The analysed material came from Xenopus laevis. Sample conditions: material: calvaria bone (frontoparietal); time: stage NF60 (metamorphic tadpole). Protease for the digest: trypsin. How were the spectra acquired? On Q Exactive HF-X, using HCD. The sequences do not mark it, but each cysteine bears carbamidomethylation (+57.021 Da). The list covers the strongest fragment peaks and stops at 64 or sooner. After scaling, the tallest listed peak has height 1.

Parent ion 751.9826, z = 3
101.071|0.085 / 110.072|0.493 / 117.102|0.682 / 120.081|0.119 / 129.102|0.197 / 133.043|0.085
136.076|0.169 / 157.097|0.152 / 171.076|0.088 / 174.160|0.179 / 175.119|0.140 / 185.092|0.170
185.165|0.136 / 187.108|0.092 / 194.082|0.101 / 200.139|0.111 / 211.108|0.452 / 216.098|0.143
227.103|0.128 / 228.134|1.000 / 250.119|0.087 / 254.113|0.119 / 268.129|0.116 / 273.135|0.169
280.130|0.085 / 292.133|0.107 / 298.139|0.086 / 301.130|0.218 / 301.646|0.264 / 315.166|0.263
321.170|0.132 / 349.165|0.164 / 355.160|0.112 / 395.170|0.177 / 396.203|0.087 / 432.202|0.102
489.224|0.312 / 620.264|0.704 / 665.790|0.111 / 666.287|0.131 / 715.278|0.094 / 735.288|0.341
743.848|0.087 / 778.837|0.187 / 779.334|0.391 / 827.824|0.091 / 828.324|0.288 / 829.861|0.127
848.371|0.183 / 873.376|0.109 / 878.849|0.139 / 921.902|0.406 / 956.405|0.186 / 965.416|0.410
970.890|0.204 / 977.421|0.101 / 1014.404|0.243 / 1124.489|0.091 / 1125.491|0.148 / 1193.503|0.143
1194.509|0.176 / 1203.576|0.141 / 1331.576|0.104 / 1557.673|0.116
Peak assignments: 228.134 (b2), 620.264 (y5), 110.072 (immonium H), 211.108 (b2-NH3), 735.288 (y6), 489.224 (y4), 315.166 (b3), 778.837 (y13-H3PO4(2+)), 848.371 (y7), 1194.509 (y10-H3PO4 isotope), 1193.503 (y10-H3PO4), 175.119 (y1), 666.287 (y11-H3PO4(2+) isotope), 120.081 (immonium F), 665.790 (y11-H3PO4(2+)), 200.139 (a2), 432.202 (y3), 977.421 (y8), 827.824 (y13(2+)), 1124.489 (y9), 298.139 (b3-NH3), 101.071 (immonium Q), 133.043 (immonium C(cam))
Putative peptide: VQSPSTPEHS(+79.97)FEIDMGPCR
Match confidence: high
Alternatives: -
Mods: phosphorylation on S10
Molecular formula: C91H141N26O35PS2
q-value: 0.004
Measured neutral mass: 2252.926 Da
Order not shown by the fragments: V1-Q2, P4-T6, P7-S10, P17-C18